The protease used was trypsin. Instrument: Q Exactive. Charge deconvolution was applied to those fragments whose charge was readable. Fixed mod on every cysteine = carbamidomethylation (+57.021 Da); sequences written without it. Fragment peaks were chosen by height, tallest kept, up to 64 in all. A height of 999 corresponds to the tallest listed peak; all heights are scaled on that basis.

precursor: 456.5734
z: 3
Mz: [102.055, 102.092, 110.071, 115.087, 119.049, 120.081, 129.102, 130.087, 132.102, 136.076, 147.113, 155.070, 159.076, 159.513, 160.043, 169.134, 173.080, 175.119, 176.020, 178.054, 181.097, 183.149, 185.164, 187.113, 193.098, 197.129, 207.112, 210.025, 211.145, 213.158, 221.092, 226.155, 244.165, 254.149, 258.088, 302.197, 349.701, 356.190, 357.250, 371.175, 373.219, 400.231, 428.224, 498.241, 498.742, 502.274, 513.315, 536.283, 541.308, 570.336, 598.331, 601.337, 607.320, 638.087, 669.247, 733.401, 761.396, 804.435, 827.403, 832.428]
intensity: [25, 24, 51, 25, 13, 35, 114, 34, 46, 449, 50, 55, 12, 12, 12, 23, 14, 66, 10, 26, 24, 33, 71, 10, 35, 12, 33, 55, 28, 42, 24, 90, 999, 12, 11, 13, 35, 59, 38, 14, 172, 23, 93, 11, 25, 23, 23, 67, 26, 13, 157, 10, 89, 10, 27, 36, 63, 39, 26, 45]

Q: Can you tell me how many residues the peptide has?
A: 12 residues in total.

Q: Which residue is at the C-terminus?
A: That is arginine (R).

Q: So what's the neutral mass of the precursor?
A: Result 1366.698 Da; calc: (m/z − 1.00728) × 3.

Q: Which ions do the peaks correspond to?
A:
175.119	y1
373.219	y3
187.113	y3++
536.283	y4
607.320	y5
827.403	y7
428.224	b4
541.308	b5
598.331	b6
761.396	b7
832.428	b8
356.190	y3-NH3
400.231	a4
513.315	a5
570.336	a6
733.401	a7
804.435	a8
102.055	imm(E)
136.076	imm(Y)

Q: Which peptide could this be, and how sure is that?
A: RAEAIGYAYPTR
Estimated confidence: very high

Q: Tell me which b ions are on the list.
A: b4, b5, b6, b7 and b8.